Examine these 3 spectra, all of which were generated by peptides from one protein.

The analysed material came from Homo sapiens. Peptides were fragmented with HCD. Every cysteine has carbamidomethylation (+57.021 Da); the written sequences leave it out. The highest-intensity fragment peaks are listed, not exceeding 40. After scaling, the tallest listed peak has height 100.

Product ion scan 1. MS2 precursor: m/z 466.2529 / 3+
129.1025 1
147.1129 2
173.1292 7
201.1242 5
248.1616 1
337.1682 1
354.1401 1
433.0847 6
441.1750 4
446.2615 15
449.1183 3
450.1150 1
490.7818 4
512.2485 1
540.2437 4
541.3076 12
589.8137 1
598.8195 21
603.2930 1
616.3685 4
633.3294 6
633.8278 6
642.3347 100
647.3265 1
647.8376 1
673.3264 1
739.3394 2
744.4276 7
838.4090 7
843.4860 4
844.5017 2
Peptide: ISDTHVQAVPTTK
Conf.: almost certain, 99%
Peak annotations:
mz,ion
147.1129,y1
248.1616,y2
446.2615,y4
616.3685,y6
744.4276,y7
490.7818,y9^2+
541.3076,y10^2+
598.8195,y11^2+
642.3347,y12^2+
201.1242,b2
129.1025,y1-18
589.8137,y11-18^2+
633.3294,y12-18^2+
633.8278,y12-17^2+
173.1292,a2
354.1401,internal DTH
441.1750,internal SDTH

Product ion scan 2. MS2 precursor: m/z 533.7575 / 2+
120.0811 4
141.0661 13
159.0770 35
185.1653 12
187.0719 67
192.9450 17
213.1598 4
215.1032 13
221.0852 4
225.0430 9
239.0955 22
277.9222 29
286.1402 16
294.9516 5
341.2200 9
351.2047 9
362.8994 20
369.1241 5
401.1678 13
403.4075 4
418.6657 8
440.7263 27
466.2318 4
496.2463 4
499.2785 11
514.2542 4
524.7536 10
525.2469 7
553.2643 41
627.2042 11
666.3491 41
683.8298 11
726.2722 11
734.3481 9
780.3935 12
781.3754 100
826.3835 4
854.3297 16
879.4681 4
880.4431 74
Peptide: GEVDISN[Deamidated]GFK
Conf.: almost certain, 99%
Peak annotations:
mz,ion
351.2047,y3
466.2318,y4
553.2643,y5
666.3491,y6
781.3754,y7
880.4431,y8
440.7263,y8^2+
187.0719,b2
286.1402,b3
401.1678,b4
514.2542,b5
496.2463,b5-18
159.0770,a2
524.7536,parent-18^2+
525.2469,parent-17^2+
215.1032,internal VD
120.0811,Imm-F

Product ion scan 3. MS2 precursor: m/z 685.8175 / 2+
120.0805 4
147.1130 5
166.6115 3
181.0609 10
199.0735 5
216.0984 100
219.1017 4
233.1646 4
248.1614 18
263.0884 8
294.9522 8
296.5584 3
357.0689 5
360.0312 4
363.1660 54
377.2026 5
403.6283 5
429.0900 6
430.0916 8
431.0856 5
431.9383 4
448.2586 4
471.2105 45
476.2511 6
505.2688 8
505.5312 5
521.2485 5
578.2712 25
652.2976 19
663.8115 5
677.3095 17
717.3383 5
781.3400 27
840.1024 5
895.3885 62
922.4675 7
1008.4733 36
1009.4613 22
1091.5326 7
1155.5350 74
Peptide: SQFLNEM[Oxidation]QETK
Conf.: almost certain, 99%
Peak annotations:
mz,ion
147.1130,y1
248.1614,y2
377.2026,y3
652.2976,y5
781.3400,y6
895.3885,y7
1008.4733,y8
1155.5350,y9
578.2712,y9^2+
216.0984,b2
363.1660,b3
476.2511,b4
717.3383,y6-64
1091.5326,y9-64
199.0735,b2-17
448.2586,a4
677.3095,parent-17^2+
120.0805,Imm-F

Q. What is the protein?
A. Ubiquitin carboxyl-terminal hydrolase 16 (USP16, Q9Y5T5).

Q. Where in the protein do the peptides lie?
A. SQFLNEMQETK (262-272), GEVDISNGFK (568-577), ISDTHVQAVPTTK (796-808).

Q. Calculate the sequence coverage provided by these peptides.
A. Covered: 34 of 823 residues = 4%.